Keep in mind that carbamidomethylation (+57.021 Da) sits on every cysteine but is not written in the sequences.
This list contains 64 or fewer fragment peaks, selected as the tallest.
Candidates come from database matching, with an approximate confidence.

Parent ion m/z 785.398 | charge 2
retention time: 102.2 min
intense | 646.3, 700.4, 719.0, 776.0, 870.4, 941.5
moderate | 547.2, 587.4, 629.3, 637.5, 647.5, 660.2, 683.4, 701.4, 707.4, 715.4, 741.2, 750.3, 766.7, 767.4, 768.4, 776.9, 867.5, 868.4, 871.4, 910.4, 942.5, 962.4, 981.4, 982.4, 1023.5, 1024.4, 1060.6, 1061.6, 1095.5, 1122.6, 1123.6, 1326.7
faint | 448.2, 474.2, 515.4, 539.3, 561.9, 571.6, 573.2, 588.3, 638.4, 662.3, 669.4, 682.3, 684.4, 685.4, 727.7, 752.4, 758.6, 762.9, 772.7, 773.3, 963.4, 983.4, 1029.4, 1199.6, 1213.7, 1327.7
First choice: HSQYLAPLIVDQAD
Chance of being right: 0.99
Modified residues: none
Elemental formula: C70H108N18O23
Intensity explained: 51%
Precursor neutral mass: 1568.781 Da
Order not fixed by the main ion series: H1-L5, D11-A13
What each peak is: 448.2 is y4+; 547.2 is y5+ +V; 660.2 is y6+ +I; 773.3 is y7+ +L; 870.4 is y8+ +P; 941.5 is y9+ +A; 629.3 is b5+; 700.4 is b6+ +A; 910.4 is b8+ +PL; 1023.5 is b9+ +I; 1122.6 is b10+ +V; 719.0 is b13++ +DQA; 1199.6 is y11-H2O+; 682.3 is b6-H2O+; 683.4 is b12++ or b6-NH3+; 776.0 is parent-H2O++; 701.4 is b6+ iso1; 871.4 is y8+ iso1; 942.5 is y9+ iso1; 1024.4 is b9+ iso1; 1123.6 is b10+ iso1

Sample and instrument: Origin (species): Magallana gigas. Protease: trypsin. Fragmentation | CID. The fragment scans are low resolution (about ±0.5 m/z).